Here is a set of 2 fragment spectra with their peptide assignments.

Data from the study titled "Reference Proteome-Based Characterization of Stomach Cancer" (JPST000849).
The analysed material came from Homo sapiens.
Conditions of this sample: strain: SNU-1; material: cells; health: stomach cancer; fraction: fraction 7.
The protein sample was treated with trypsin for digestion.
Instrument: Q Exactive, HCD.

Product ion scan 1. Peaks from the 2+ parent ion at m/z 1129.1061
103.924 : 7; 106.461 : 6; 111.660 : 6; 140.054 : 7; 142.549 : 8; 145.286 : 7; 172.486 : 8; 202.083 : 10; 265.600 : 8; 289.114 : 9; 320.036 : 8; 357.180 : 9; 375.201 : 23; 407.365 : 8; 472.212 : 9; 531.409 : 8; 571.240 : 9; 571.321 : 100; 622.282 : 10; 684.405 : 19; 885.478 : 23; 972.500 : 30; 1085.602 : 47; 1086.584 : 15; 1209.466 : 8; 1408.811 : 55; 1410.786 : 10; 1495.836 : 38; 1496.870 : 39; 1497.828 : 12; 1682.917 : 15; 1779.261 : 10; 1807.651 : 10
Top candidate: LSNSSSSVSPLILSSNLPVNNK - 90%
Annotation: 202.083 is internal SN, 289.114 is internal SNS, 375.201 is y3, 472.212 is b5-NH3, 571.321 is y5, 684.405 is y6, 885.478 is y8, 972.500 is y9, 1085.602 is y10, 1408.811 is y13, 1495.836 is y14

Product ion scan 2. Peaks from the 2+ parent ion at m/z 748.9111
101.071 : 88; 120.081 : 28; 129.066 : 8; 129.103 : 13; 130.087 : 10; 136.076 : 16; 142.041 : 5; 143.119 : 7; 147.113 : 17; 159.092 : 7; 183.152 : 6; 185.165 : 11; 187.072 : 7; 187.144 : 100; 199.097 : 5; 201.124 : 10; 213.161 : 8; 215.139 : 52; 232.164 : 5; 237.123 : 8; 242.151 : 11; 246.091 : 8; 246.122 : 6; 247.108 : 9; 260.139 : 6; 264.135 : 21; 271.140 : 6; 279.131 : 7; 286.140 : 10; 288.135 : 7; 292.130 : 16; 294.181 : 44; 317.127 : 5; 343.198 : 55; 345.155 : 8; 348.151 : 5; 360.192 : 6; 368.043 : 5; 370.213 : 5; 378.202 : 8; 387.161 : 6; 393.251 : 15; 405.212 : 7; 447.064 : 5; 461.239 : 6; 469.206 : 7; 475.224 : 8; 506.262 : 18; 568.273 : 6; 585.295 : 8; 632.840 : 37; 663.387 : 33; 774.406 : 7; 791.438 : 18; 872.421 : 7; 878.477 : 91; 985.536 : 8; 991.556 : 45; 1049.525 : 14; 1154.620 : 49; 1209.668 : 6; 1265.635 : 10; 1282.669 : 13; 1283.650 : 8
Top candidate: TLQYLSQGNVVFK - 99%
Annotation: 101.071 is immonium Q, 120.081 is immonium F, 129.103 is y1-H2O, 130.087 is y1-NH3, 136.076 is immonium Y, 147.113 is y1, 187.144 is a2, 201.124 is internal LS, 215.139 is b2, 242.151 is internal LQ, 264.135 is internal QY-CO, 271.140 is internal GNV, 292.130 is internal QY, 294.181 is y2, 343.198 is b3, 387.161 is internal SQGN, 393.251 is y3, 405.212 is internal LQY, 506.262 is b4, 632.840 is y11-H2O++, 663.387 is y6, 791.438 is y7, 878.477 is y8, 991.556 is y9, 1154.620 is y10, 1282.669 is y11